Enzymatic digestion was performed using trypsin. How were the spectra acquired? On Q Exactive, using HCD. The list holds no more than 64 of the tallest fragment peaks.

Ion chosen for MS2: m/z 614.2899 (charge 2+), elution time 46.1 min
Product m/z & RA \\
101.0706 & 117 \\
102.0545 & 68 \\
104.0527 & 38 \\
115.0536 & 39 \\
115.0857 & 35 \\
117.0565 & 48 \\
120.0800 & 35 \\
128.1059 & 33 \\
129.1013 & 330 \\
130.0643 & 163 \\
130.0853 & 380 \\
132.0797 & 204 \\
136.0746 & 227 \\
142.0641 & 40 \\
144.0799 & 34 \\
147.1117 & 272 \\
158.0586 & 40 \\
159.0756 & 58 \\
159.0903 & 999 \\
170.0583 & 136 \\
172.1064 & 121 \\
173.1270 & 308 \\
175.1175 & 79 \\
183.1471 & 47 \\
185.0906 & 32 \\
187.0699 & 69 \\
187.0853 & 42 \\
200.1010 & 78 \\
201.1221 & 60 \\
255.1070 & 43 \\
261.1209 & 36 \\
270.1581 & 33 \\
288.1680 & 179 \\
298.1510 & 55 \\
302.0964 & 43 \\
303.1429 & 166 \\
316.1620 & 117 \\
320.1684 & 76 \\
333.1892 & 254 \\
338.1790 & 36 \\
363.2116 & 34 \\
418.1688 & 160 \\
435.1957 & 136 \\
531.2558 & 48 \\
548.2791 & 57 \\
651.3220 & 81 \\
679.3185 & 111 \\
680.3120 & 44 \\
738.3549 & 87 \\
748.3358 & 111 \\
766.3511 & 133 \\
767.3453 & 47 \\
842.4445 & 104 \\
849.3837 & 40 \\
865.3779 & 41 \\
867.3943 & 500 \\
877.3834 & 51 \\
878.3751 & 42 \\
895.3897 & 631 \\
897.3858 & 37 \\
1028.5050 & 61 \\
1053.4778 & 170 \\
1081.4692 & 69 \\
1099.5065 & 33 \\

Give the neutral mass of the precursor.
Multiplying (m/z − 1.00728) by 2 gives a neutral mass of 1226.565 Da.

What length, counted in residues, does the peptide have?
9 amino acid residues.

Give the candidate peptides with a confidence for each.
YRDLMSEWK, probability 99%

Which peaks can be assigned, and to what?
147.1117 [y1]; 333.1892 [y2]; 320.1684 [b2]; 435.1957 [b3]; 548.2791 [b4]; 679.3185 [b5]; 766.3511 [b6]; 895.3897 [b7]; 1081.4692 [b8]; 129.1013 [y1-H2O]; 130.0853 [y1-NH3]; 316.1620 [y2-NH3]; 303.1429 [b2-NH3]; 418.1688 [b3-NH3]; 531.2558 [b4-NH3]; 748.3358 [b6-H2O]; 877.3834 [b7-H2O]; 651.3220 [a5]; 738.3549 [a6]; 867.3943 [a7]; 1053.4778 [a8]; 102.0545 [immonium E]; 104.0527 [immonium M]; 136.0746 [immonium Y]; 159.0903 [immonium W]